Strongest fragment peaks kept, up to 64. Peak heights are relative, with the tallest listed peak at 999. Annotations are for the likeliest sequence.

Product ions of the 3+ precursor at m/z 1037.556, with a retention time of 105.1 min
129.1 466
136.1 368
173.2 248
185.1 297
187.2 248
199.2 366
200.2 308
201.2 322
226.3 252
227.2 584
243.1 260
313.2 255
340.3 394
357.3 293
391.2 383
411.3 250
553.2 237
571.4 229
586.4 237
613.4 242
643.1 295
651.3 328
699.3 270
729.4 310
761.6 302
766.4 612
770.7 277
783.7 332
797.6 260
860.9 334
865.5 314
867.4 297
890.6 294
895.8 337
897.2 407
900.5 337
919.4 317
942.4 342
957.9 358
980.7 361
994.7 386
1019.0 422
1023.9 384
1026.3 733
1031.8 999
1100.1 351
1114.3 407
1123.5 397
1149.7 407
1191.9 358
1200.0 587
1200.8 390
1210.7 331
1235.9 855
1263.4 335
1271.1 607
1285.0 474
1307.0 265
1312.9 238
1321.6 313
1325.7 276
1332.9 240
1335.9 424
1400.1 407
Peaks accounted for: 357.3 -> y3, 586.4 -> y5, 699.3 -> y6, 1312.9 -> y12, 942.4 -> y17++, 766.4 -> y21+++, 1200.0 -> y22++, 1271.1 -> y24++, 890.6 -> y25+++, 1400.1 -> y26++, 313.2 -> b3, 571.4 -> b5, 1263.4 -> b24++, 129.1 -> y1-H2O, 243.1 -> y2-NH3, 553.2 -> b5-H2O, 867.4 -> b9-H2O, 770.7 -> y14++ or y7, 1031.8 -> parent-H2O+++
Proposed sequence: QALEEAATADLDITEINKLTAEAIQTPLK (90%)
Theoretical neutral mass: 3109.6394 Da
Intensity explained: 31%
Bond coverage: 10 of 28
From protein: Borealin (CDCA8, Q53HL2)
Location: 81-109
Organism: Homo sapiens

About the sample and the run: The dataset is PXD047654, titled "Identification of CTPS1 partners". The sample was obtained from Homo sapiens. The sample: strain: HEK293T; material: cells; extract: GFP-Trap immunoprecipitate, on-bead tryptic digest. Peptides were generated by digestion with trypsin. Fragmentation was carried out by HCD, with Orbitrap Fusion as the instrument. Fragments were measured at unit resolution, so match them within 0.5 m/z.